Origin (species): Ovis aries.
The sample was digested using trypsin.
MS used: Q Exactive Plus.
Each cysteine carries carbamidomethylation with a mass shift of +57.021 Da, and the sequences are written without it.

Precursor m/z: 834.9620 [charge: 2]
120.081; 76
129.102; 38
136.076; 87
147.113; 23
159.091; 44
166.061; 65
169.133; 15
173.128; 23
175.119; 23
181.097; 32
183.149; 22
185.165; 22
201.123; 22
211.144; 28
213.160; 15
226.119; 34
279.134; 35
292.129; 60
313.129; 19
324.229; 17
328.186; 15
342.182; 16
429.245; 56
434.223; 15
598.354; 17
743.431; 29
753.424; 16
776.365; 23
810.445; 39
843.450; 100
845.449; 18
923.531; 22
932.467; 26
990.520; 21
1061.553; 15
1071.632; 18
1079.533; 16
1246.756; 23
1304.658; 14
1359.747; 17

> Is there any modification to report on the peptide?
The answer is no.

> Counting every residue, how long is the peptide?
The peptide has 15 residues.

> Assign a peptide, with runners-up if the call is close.
- YQMPLLLGPNLPANK | firm

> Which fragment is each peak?
147.113  y1
429.245  y4
753.424  y7
810.445  y8
923.531  y9
1246.756  y12
292.129  b2
129.102  y1-H2O
324.229  internal-PLL
342.182  internal-MPL
136.076  imm Y

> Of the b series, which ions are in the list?
b2.

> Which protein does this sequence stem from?
Uncharacterized protein (JEQ12_007849, A0A6P3EE92), residues 162 to 176.

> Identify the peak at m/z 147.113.
m/z 147.113 is identified as y1, representing the last residue (K), charge 1+.